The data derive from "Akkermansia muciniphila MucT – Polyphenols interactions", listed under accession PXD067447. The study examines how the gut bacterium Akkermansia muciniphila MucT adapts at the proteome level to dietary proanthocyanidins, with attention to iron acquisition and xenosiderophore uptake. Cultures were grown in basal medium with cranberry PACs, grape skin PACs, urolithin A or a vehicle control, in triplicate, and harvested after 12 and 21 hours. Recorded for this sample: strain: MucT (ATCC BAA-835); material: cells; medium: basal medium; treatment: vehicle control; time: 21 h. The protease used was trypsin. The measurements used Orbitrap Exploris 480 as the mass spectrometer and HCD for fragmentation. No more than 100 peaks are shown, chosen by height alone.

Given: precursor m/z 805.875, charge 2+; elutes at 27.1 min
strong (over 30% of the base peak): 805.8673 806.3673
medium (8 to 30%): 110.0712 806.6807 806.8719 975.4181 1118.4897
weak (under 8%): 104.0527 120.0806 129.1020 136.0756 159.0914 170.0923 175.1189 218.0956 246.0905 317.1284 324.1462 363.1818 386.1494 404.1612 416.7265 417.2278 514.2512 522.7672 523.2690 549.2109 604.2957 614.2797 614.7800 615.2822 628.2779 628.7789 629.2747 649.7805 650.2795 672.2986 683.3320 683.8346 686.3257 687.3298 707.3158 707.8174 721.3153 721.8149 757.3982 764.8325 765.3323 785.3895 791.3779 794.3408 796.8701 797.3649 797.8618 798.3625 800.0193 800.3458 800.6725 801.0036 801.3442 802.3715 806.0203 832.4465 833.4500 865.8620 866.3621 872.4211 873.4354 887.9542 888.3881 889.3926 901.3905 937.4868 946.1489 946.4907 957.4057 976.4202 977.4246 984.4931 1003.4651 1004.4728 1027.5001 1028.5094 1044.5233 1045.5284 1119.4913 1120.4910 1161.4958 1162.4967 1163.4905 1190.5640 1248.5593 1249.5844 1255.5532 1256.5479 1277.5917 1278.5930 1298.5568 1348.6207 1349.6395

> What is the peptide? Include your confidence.
NMASYPDALREMGR - 99%

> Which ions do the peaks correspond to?
104.0527 = immonium M, 136.0756 = immonium Y, 175.1189 = y1+, 218.0956 = a2+, 246.0905 = b2+, 317.1284 = b3+, 363.1818 = y3+, 386.1494 = b4-H2O+, 404.1612 = b4+, 416.7265 = y7++, 417.2278 = y7++ M+1, 514.2512 = y9-NH3++, 522.7672 = y9++, 523.2690 = y9++ M+1, 549.2109 = b5-H2O+, 604.2957 = y10++, 683.3320 = y12++, 683.8346 = y12++ M+1, 796.8701 = precursor-H2O++, 797.3649 = precursor-NH3++, 797.8618 = precursor-NH3++ M+1, 798.3625 = precursor-NH3++ M+2, 832.4465 = y7+, 833.4500 = y7+ M+1, 1027.5001 = y9-NH3+, 1028.5094 = y9-NH3+ M+1, 1044.5233 = y9+, 1045.5284 = y9+ M+1, 1190.5640 = y10-NH3+, 1248.5593 = b11+, 1277.5917 = y11-NH3+, 1278.5930 = y11-NH3+ M+1, 1348.6207 = y12-NH3+

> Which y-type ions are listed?
y1, y3, y7, y9, y10 and y12.

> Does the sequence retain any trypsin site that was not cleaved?
Total missed: 1 (after R10).

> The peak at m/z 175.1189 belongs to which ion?
At m/z 175.1189 the ion is y1+, which denotes the last residue (R), charge 1+.